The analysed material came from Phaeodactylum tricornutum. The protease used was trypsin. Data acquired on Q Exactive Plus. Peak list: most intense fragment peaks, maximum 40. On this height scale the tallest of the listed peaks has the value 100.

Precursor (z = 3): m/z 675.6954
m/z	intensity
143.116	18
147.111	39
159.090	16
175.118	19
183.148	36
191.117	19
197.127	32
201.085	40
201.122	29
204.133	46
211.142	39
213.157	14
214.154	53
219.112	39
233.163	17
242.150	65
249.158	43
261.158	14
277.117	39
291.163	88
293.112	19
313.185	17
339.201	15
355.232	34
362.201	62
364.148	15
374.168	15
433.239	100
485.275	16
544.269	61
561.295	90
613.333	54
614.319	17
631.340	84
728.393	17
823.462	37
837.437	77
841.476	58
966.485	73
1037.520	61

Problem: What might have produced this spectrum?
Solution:
1. QILFEPLFAEYIQAASGK, probability 99%

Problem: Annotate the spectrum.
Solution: 433.239: y5, 561.295: y6, 291.163: y3, 631.340: b5, 837.437: y8, 966.485: y9, 242.150: b2, 362.201: y4, 544.269: y6-NH3, 1037.520: y10, 841.476: b7, 613.333: b5-H2O, 214.154: a2, 204.133: y2, 201.085: internal AE, 277.117: internal FE, 219.112: internal FA, 211.142: internal PL, 147.111: y1, 823.462: b7-H2O, 183.148: internal PL-CO, 355.232: b3, 191.117: internal FA-CO, 293.112: internal EY, 233.163: internal LF-CO, 614.319: b5-NH3, 313.185: internal IQA, 728.393: b6, 485.275: b4-NH3, 374.168: internal FEP, 364.148: internal AEY, 261.158: internal LF

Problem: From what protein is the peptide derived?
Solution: Photosystem I P700 chlorophyll a apoprotein A2 (psaB, A0T0M7), residues 451 to 468.

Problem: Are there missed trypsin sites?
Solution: Count: 0.